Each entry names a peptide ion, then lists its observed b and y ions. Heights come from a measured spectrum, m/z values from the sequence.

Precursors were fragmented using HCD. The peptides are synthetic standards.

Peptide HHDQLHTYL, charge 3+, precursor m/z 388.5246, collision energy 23
132.10=36 "y1"
138.07=2 "b2^2"
195.58=3 "b3^2"
259.61=3 "b4^2"
275.13=8 "b2"
295.17=8 "y2"
384.68=47 "b6^2"
390.15=4 "b3"
435.20=100 "b7^2"
516.74=30 "b8^2"
518.21=3 "b4"
533.27=2 "y4"
631.29=14 "b5"
646.36=3 "y5"
768.35=2 "b6"

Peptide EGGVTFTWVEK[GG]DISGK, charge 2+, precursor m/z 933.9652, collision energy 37
147.11=27 "y1"
187.07=11 "b2"
204.13=45 "y2"
244.09=87 "b3"
291.17=92 "y3"
343.16=28 "b4"
404.25=48 "y4"
444.21=18 "b5"
519.28=69 "y5"
591.28=7 "b6"
761.42=70 "y6"
878.40=5 "b8"
890.46=100 "y7"
989.53=85 "y8"
1175.61=60 "y9"
1276.65=42 "y10"
1423.72=20 "y11"
1524.77=18 "y12"

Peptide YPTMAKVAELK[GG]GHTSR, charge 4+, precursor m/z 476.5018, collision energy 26
175.12=4 "y1"
261.12=9 "b2"
362.17=2 "b3"
363.20=4 "y3"
396.21=5 "b7^2"
400.21=5 "y6^2"
404.55=3 "y10^3"
431.73=5 "b8^2"
456.75=11 "y7^2"
470.93=17 "y12^3"
514.61=13 "y13^3"
521.28=12 "y8^2"
548.29=72 "y14^3"
556.79=30 "y9^2"
557.28=25 "y5"
580.65=100 "y15^3"
606.33=17 "y10^2"
670.38=6 "y11^2"
692.34=5 "b6"
705.89=7 "y12^2"
771.41=7 "y13^2"
821.94=4 "y14^2"

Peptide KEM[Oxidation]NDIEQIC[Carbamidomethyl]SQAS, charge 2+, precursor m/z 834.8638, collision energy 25
305.15=14 "y3"
392.18=23 "y4"
502.72=11 "b8^2"
552.21=45 "y5"
559.26=19 "b9^2"
634.25=13 "b5"
639.28=21 "b10^2"
665.29=12 "y6"
682.79=10 "b11^2"
746.82=10 "b12^2"
747.33=47 "b6"
782.34=79 "b13^2"
793.35=7 "y7"
876.38=28 "b7"
1004.44=56 "b8"
1117.52=100 "b9"
1277.55=20 "b10"

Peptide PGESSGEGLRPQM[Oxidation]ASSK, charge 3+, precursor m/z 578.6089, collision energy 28
147.11=5 "y1"
155.08=18 "b2"
234.14=5 "y2"
284.12=16 "b3"
321.18=3 "y3"
371.16=7 "b4"
485.73=3 "b10^2"
545.79=11 "y10^2"
610.31=2 "y11^2"
638.82=15 "y12^2"
644.25=2 "b7"
671.81=2 "b13^2"
682.34=20 "y13^2"
707.33=2 "b14^2"
725.85=41 "y14^2"
750.84=5 "b15^2"
764.36=5 "y7"
790.37=34 "y15^2"
794.36=3 "b16^2"
818.88=100 "y16^2"

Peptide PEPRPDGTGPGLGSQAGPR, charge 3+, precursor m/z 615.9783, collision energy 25
227.10=11 "b2"
329.19=2 "y3"
346.67=2 "b6^2"
400.23=3 "y4"
454.22=3 "b9^2"
470.25=14 "y10^2"
498.76=5 "y11^2"
502.74=2 "b10^2"
528.29=2 "y5"
531.25=10 "b11^2"
587.80=10 "b12^2"
615.32=6 "y6"
616.31=100 "b13^2"
659.82=1 "b14^2"
672.34=25 "y7"
683.84=1 "y15^2"
692.34=1 "b6"
723.85=2 "b15^2"
759.37=1 "b16^2"
785.43=3 "y8"
810.42=51 "y17^2"
842.45=5 "y9"
850.41=3 "b8"
874.94=4 "y18^2"
907.43=9 "b9"
939.50=2 "y10"
1061.50=4 "b11"
1154.59=1 "y13"

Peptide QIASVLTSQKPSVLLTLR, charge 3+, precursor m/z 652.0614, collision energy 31
175.12=5 "y1"
242.15=10 "b2"
313.19=2 "b3"
389.25=3 "y3"
400.22=1 "b4"
449.79=7 "y8^2"
502.33=6 "y4"
513.84=7 "y9^2"
615.42=9 "y5"
621.38=8 "y11^2"
671.91=26 "y12^2"
714.49=2 "y6"
728.45=36 "y13^2"
777.98=7 "y14^2"
801.52=7 "y7"
821.50=18 "y15^2"
857.02=45 "y16^2"
898.57=100 "y8"
913.56=5 "y17^2"
928.51=1 "b9"
1026.67=12 "y9"
1154.73=2 "y10"
1241.76=5 "y11"
1342.81=2 "y12"

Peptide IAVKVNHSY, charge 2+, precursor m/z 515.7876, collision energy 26
182.08=11 "y1"
185.13=58 "b2"
269.11=41 "y2"
284.20=13 "b3"
374.19=10 "y6^2"
381.73=44 "b7^2"
406.17=10 "y3"
412.29=4 "b4"
423.73=63 "y7^2"
425.25=100 "b8^2"
459.25=58 "y8^2"
511.36=7 "b5"
520.22=14 "y4"
619.28=29 "y5"
625.40=7 "b6"
747.38=43 "y6"
762.46=33 "b7"
846.45=45 "y7"
917.48=20 "y8"

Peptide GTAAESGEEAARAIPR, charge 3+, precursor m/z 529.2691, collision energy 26
159.08=8 "b2"
230.11=5 "b3"
301.15=7 "b4"
377.74=2 "y7^2"
430.19=4 "b5"
442.26=4 "y8^2"
506.78=4 "y9^2"
535.29=29 "y10^2"
578.81=89 "y11^2"
643.33=100 "y12^2"
678.85=87 "y13^2"
714.37=67 "y14^2"

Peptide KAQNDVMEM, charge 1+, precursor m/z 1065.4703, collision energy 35
150.06=1 "y1"
200.14=14 "b2"
279.10=4 "y2"
328.20=46 "b3"
410.14=7 "y3"
442.24=21 "b4"
557.27=100 "b5"
656.34=53 "b6"
787.38=26 "b7"
866.34=2 "y7"
916.42=17 "b8"

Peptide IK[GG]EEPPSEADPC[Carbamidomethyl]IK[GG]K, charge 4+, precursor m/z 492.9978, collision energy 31
147.11=13 "y1"
307.66=7 "b4^2"
331.69=2 "y4^2"
356.19=13 "b5^2"
356.23=15 "b2"
380.21=82 "y5^2"
389.25=36 "y2"
404.71=4 "b6^2"
420.21=2 "y10^3"
437.73=5 "y6^2"
448.23=2 "b7^2"
473.24=2 "y7^2"
485.27=11 "b3"
502.33=26 "y3"
537.77=2 "y8^2"
548.27=3 "b9^2"
581.28=6 "y9^2"
605.78=3 "b10^2"
608.29=5 "b14^3"
614.31=100 "b4"
629.81=27 "y10^2"
662.37=18 "y4"
678.33=8 "y11^2"
711.37=29 "b5"
759.42=75 "y5"
874.45=12 "y6"
895.45=3 "b7"
945.48=14 "y7"
1074.52=3 "y8"
1161.56=4 "y9"
1210.56=2 "b10"

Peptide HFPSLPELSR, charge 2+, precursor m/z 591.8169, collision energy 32
175.12=2 "y1"
285.13=55 "b2"
375.24=2 "y3"
449.75=3 "y8^2"
523.29=2 "y9^2"
601.33=6 "y5"
714.41=1 "y6"
801.45=3 "y7"
898.50=100 "y8"
1045.57=8 "y9"

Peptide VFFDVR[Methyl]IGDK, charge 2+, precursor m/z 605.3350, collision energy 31
147.11=9 "y1"
247.14=44 "b2"
262.14=3 "y2"
319.16=5 "y3"
351.22=7 "y6^2"
394.21=2 "b3"
408.73=3 "y7^2"
432.25=6 "y4"
482.27=45 "y8^2"
509.24=5 "b4"
555.80=76 "y9^2"
602.36=9 "y5"
701.43=52 "y6"
778.42=4 "b6"
816.46=39 "y7"
891.51=2 "b7"
948.53=3 "b8"
963.53=100 "y8"
1063.56=10 "b9"
1110.59=19 "y9"

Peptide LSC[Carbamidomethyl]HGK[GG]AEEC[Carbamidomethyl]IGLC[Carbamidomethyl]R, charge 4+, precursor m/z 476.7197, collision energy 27
175.12=4 "y1"
201.12=3 "b2"
253.13=2 "y4^2"
309.67=1 "y5^2"
335.15=14 "y2"
376.17=2 "b9^3"
389.69=1 "y6^2"
399.19=2 "b6^2"
429.51=2 "b10^3"
434.71=2 "b7^2"
448.23=14 "y3"
498.21=2 "b4"
499.23=5 "b8^2"
505.26=100 "y4"
515.24=2 "y12^3"
563.75=13 "b9^2"
597.60=2 "y14^3"
618.34=14 "y5"
643.77=25 "b10^2"
700.31=2 "b11^2"
778.37=1 "y6"
797.37=2 "b6"
868.41=2 "b7"
997.45=2 "b8"
1126.49=1 "b9"